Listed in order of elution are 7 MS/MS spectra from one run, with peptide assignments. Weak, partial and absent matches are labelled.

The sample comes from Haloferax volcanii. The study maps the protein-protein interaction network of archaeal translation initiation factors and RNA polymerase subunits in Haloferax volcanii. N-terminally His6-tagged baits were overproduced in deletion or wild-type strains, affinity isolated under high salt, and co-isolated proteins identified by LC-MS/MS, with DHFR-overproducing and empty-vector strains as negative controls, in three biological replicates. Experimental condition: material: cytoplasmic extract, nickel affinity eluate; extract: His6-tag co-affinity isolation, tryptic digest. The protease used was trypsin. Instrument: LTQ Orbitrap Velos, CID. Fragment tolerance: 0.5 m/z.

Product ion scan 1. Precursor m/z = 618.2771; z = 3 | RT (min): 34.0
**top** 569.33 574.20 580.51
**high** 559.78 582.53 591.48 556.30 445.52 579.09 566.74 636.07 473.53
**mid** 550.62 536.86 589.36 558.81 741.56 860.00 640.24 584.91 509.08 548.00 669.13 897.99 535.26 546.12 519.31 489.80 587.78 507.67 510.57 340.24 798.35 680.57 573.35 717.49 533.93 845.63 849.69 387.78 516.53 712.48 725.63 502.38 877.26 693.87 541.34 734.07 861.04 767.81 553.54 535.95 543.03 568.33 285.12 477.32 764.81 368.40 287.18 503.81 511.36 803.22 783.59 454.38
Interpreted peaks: none
Call: unidentified
Observed mass: 1851.809 Da

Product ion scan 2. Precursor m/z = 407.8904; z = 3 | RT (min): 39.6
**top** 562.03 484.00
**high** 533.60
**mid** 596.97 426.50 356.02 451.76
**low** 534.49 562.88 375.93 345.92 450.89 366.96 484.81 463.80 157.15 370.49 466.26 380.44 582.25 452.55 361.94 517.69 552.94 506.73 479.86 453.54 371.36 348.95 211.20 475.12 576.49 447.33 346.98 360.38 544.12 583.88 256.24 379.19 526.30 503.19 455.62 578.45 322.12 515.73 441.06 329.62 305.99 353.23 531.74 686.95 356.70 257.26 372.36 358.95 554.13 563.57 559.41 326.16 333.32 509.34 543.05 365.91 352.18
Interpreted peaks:
  426.50 y_8++
  484.00 y_9++
  533.60 y_10++
  356.02 y_10+++
  562.03 y_11++
  256.24 b_3
Call: VGVN[+0.9840]GYGTIGKR (prob. 35%)
Observed mass: 1220.649 Da

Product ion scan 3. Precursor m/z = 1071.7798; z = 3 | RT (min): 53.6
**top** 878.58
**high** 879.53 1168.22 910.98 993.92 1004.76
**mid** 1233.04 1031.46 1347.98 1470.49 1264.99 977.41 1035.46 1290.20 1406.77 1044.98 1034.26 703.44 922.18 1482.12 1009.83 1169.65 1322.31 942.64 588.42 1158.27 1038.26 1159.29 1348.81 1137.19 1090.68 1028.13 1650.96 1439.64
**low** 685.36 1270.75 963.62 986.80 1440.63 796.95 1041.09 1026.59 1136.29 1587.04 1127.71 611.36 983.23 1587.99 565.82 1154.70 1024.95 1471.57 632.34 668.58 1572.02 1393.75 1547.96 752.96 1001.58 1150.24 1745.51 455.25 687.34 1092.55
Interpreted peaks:
  611.36 y_5
  668.58 y_6
  878.58 y_8
  993.92 y_9
  565.82 y_10++
  1406.77 y_12
  910.98 y_15++
  1090.68 y_18++
  1004.76 y_25+++
  455.25 b_4
  685.36 b_6
  1034.26 b_9
  1393.75 b_12
  1168.22 b_19++
  1470.49 b_25++
  879.53 y_8 13C
Call: SDHDDDGYEM[+15.9949]PDREEFQ[+0.9840]HDPLGHAEVR (prob. 55%); else SDHDDDGYEMP[+15.9949]DREEFQ[+0.9840]HDPLGHAEVR (prob. 30%); else SDHDDDGYEM[+15.9949]PDREEFQHDPLGHAEVR isolated at M+1 (prob. 10%)
Observed mass: 3212.318 Da

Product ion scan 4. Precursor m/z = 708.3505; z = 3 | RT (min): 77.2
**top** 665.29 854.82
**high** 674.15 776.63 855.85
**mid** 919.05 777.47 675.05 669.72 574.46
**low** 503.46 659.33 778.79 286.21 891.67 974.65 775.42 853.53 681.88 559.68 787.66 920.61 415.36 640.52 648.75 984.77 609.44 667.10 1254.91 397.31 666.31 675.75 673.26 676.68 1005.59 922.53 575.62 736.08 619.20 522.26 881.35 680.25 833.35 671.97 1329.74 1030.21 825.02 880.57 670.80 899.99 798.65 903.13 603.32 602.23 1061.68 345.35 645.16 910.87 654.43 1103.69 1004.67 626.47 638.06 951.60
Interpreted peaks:
  345.35 y_3
  503.46 y_5
  574.46 y_6
  776.63 y_8
  891.67 y_9
  1004.67 y_10
  1254.91 y_12
  854.82 y_16++
  919.05 y_17++
  286.21 b_2
  415.36 b_3
  559.68 b_9++
  674.15 b_11++
  974.65 b_18++
  659.33 y_18-H2O+++
  397.31 b_3-H2O
  665.29 y_18+++ or b_11-H2O++
  777.47 y_8 13C
Call: EREPRAESYLDAMAASGIR isolated at M+1 (prob. 99%)
Observed mass: 2122.030 Da (M+1 peak); Order not shown by the fragments: E1-R2, P4-E7, S8-Y9, A12-M13, A15-S16, G17-I18

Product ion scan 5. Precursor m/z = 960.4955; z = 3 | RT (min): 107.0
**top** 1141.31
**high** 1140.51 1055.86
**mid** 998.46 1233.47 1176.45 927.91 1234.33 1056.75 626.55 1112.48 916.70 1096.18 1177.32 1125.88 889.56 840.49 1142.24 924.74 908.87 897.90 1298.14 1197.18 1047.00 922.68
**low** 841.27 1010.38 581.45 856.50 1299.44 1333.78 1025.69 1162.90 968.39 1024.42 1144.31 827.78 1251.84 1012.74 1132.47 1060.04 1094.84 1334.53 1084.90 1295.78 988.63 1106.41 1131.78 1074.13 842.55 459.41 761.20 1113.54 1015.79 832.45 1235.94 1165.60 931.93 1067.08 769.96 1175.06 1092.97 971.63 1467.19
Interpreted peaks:
  459.41 y_4
  1251.84 y_11
  626.55 y_11++
  897.90 y_16++
  998.46 y_18++
  1055.86 y_19++
  1112.48 y_20++
  1140.51 y_21++
  1176.45 y_22++
  1298.14 y_24++
  1131.78 y_21-H2O++
  840.49 y_7 or y_15++
Call: VLAENAGLDSIDTLVDLRAAHEDGQVR isolated at M+2 (prob. 50%); else VLAEN[+0.9840]AGLDSIDTLVDLRAAHEDGQVR isolated at M+1 (prob. 35%)
Observed mass: 2878.465 Da (M+2 peak)

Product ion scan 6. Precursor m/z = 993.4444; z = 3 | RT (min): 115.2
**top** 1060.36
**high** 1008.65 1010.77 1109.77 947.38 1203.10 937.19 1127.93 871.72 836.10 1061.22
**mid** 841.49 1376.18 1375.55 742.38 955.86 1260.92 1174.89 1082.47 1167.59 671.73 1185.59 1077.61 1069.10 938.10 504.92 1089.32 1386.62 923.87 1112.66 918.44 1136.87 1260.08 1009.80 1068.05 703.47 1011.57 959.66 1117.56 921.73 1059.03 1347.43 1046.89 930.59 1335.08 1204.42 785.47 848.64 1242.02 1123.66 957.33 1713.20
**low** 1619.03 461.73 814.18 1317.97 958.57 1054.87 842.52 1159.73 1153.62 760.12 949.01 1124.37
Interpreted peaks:
  703.47 y_7
  1008.65 y_10
  504.92 y_10++
  1123.66 y_11
  785.47 y_15++
  836.10 y_16++
  871.72 y_17++
  937.19 y_18++
  1010.77 y_19++
  1060.36 y_20++
  1109.77 y_21++
  1260.08 y_24++
  1317.97 y_25++
  1375.55 y_26++
  760.12 b_7
  1009.80 y_10 13C
Call: EVDDDGEVVFMATDISMDPHAGEIATGR isolated at M+1 (prob. 99%)
Observed mass: 2977.311 Da (M+1 peak); Order not shown by the fragments: E1-V2, D5-E7, D14-M17, P19-A21, G22-R28

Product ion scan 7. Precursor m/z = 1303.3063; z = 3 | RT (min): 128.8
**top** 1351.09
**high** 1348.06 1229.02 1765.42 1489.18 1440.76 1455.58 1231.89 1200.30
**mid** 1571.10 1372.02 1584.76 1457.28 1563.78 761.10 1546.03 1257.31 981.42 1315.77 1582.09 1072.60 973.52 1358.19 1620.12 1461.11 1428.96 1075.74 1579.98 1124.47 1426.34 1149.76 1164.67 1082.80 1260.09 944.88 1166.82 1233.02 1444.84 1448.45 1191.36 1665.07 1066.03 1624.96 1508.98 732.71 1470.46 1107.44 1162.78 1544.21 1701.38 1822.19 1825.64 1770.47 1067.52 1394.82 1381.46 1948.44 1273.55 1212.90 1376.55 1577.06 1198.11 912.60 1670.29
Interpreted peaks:
  981.42 y_19++
  1200.30 y_23++
  1372.02 y_26++
  1067.52 b_9
  1394.82 b_12
  1107.44 b_19++
  1164.67 b_20++
  1229.02 b_21++
  1665.07 b_30++
  1770.47 b_33-H2O++
  1563.78 y_16-NH3 or b_28-H2O++
Call: SEAM[+15.9949]RSFELVEVNPILDEHN[+0.9840]ETATLATELAASAFGK (prob. 15%); else SEAM[+15.9949]RSFELVEVNPILDEHNETATLATELAASAFGK isolated at M+1 (prob. 15%); else SEAM[+15.9949]RSFELVEVN[+0.9840]PILDEHNETATLATELAASAFGK (prob. 10%)
Observed mass: 3906.897 Da